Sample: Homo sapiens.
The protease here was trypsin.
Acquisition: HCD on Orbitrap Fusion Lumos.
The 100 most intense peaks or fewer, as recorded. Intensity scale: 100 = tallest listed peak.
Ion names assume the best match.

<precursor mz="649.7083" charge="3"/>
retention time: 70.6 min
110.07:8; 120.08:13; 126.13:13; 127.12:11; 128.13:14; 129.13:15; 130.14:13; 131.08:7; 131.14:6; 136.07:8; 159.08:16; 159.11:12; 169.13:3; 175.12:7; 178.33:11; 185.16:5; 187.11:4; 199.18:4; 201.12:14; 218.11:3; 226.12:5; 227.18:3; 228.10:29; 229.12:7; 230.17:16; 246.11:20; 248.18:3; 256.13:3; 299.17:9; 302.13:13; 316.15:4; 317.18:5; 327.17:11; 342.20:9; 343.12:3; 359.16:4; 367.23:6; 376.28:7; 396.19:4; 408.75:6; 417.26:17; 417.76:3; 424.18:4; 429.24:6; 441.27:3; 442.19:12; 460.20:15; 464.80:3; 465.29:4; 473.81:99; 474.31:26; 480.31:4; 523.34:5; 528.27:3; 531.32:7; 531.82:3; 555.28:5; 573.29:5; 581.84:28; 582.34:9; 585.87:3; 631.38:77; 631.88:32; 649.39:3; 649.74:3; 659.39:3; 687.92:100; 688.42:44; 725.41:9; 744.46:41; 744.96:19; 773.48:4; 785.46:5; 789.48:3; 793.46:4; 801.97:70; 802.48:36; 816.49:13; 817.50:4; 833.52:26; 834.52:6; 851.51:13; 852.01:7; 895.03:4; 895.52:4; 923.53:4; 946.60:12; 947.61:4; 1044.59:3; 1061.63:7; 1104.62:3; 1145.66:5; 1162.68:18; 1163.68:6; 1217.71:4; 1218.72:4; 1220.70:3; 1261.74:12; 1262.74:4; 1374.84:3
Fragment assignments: imm F = 120.08 | reporter = 126.13 | reporter = 127.12 | reporter = 128.13 | reporter = 129.13 | reporter = 130.14 | reporter = 131.14 | b(2) = 159.08 | SV-CO internal = 159.11 | y(1) = 175.12 | SV internal = 187.11 | II-CO internal = 199.18 | VT internal = 201.12 | a(3) = 218.11 | II internal = 227.18 | b(3)-H2O = 228.10 | DI internal = 229.12 | intact tag = 230.17 | b(3) = 246.11 | SVD internal = 302.13 | VTD internal = 316.15 | b(4)-H2O = 327.17 | DII internal = 342.20 | GSVD internal = 359.16 | y(5)-NH3^2 = 408.75 | y(5)^2 = 417.26 | y(5)^2 13C = 417.76 | IVTD internal = 429.24 | VDII internal = 441.27 | b(5)-H2O = 442.19 | b(5) = 460.20 | y(6)-NH3^2 = 465.29 | y(6)^2 = 473.81 | y(6)^2 13C = 474.31 | y(7)^2 = 531.32 | y(7)^2 13C = 531.82 | b(6)-H2O = 555.28 | b(6) = 573.29 | y(8)^2 = 581.84 | y(8)^2 13C = 582.34 | y(9)^2 = 631.38 | y(9)^2 13C = 631.88 | y(10)^2 = 687.92 | y(10)^2 13C = 688.42 | y(11)^2 = 744.46 | y(11)^2 13C = 744.96 | y(12)-NH3^2 = 793.46 | y(12)^2 = 801.97 | y(12)^2 13C = 802.48 | y(5)-NH3 = 816.49 | y(5)-NH3 13C = 817.50 | y(5) = 833.52 | y(5) 13C = 834.52 | y(13)^2 = 851.51 | y(13)^2 13C = 852.01 | y(14)^2 = 895.03 | y(14)^2 13C = 895.52 | y(15)^2 = 923.53 | y(6) = 946.60 | y(6) 13C = 947.61 | y(7) = 1061.63 | y(8)-NH3 = 1145.66 | y(8) = 1162.68 | y(8) 13C = 1163.68 | y(9) = 1261.74 | y(9) 13C = 1262.74 | y(10) = 1374.84
Ranked matches:
  TGSVDIIVTDLPFGK[TMT6plex]R 99%
Mods: a TMT 6/10/11-plex tag on K15
Chemical formula: C85[13C]4H148N21[15N]O26
Intensity explained: 88%
Cleavages seen: 12 of 15
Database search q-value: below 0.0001